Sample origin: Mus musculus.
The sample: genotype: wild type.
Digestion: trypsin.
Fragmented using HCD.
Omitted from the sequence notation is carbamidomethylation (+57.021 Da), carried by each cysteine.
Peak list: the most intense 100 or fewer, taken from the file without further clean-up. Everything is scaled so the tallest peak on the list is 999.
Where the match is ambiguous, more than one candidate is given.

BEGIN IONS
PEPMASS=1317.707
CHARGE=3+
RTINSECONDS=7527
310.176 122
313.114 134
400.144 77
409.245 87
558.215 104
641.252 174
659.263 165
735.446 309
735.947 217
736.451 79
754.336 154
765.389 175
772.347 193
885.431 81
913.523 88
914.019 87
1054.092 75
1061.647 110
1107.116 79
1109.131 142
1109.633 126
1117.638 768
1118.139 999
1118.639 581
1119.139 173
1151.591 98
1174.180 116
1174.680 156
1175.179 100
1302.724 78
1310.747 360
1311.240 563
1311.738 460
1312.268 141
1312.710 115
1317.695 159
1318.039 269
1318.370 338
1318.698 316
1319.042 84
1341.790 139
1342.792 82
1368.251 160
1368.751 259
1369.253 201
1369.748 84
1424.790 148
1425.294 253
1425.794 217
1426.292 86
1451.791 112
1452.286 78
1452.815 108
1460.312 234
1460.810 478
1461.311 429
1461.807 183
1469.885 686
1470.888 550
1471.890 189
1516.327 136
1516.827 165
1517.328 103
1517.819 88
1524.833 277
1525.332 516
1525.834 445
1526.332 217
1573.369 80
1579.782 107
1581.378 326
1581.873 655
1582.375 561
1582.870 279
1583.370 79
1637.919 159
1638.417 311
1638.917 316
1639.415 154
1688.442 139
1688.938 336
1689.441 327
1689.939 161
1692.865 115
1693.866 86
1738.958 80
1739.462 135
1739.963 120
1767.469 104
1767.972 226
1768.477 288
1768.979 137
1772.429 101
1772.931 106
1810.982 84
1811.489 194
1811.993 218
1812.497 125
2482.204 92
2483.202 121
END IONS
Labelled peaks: y2 +YK = 310.18, y3 +V = 409.25, y11 = 1341.79, y12 +K = 1469.89, y12²⁺ = 735.45, y19²⁺ = 1117.64, y20²⁺ +L = 1174.18, y22²⁺ +CI = 1310.75, y23²⁺ +D = 1368.25, y24²⁺ +L = 1424.79, y25²⁺ +A = 1460.31, y26²⁺ +E = 1524.83, y27²⁺ +L = 1581.38, y28²⁺ +L = 1637.92, y29²⁺ +T = 1688.44, y30²⁺ +T = 1738.96, y31²⁺ +G = 1767.47, y32²⁺ +S = 1810.98, b24 = 2482.20, y19-NH3²⁺ = 1109.13, y25-NH3²⁺ = 1451.79, y26-NH3²⁺ = 1516.33, b4-H2O = 313.11, b5-H2O = 400.14, b7-H2O = 558.22, b8-H2O = 659.26, b9-H2O = 772.35, b10-H2O = 885.43, parent³⁺ = 1317.70, y12²⁺ isotope = 735.95, y12²⁺ 2nd isotope = 736.45, y19-NH3²⁺ isotope = 1109.63, y19²⁺ isotope = 1118.14, y19²⁺ 2nd isotope = 1118.64, y19²⁺ 3rd isotope = 1119.14, y20²⁺ isotope = 1174.68, y20²⁺ 2nd isotope = 1175.18, y22²⁺ isotope = 1311.24, y22²⁺ 2nd isotope = 1311.74, parent³⁺ isotope = 1318.04, parent³⁺ 2nd isotope = 1318.37, parent³⁺ 3rd isotope = 1318.70, y11 isotope = 1342.79, y23²⁺ isotope = 1368.75, y23²⁺ 2nd isotope = 1369.25, y23²⁺ 3rd isotope = 1369.75, y24²⁺ isotope = 1425.29, y24²⁺ 2nd isotope = 1425.79, y24²⁺ 3rd isotope = 1426.29, y25-NH3²⁺ isotope = 1452.29, y25²⁺ isotope = 1460.81, y25²⁺ 2nd isotope = 1461.31, y25²⁺ 3rd isotope = 1461.81, y12 isotope = 1470.89, y12 2nd isotope = 1471.89, y26-NH3²⁺ isotope = 1516.83, y26-NH3²⁺ 2nd isotope = 1517.33, y26-NH3²⁺ 3rd isotope = 1517.82, y26²⁺ isotope = 1525.33, y26²⁺ 2nd isotope = 1525.83, y26²⁺ 3rd isotope = 1526.33, y27²⁺ isotope = 1581.87, y27²⁺ 2nd isotope = 1582.38, y27²⁺ 3rd isotope = 1582.87, y28²⁺ isotope = 1638.42, y28²⁺ 2nd isotope = 1638.92, y28²⁺ 3rd isotope = 1639.42, y29²⁺ isotope = 1688.94, y29²⁺ 2nd isotope = 1689.44, y29²⁺ 3rd isotope = 1689.94, y30²⁺ isotope = 1739.46, y30²⁺ 2nd isotope = 1739.96, y31²⁺ isotope = 1767.97, y31²⁺ 2nd isotope = 1768.48, y31²⁺ 3rd isotope = 1768.98, y32²⁺ isotope = 1811.49, y32²⁺ 2nd isotope = 1811.99, y32²⁺ 3rd isotope = 1812.50, b24 isotope = 2483.20
Matches:
1) DGSASGTTLLEALDCILPPTRPTDKPLRLPLQDVYK (secure)
Modified residues: only the fixed ones; Molecular formula: C174H288N46O56S; Calculated mass: 3950.0823 Da; Share of listed intensity explained: 90%; Cleavages seen: 17 of 35; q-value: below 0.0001; Protein match: Elongation factor 1-alpha 1 (Eef1a1, P10126); Species: Mus musculus; Measured neutral mass: 3950.099 Da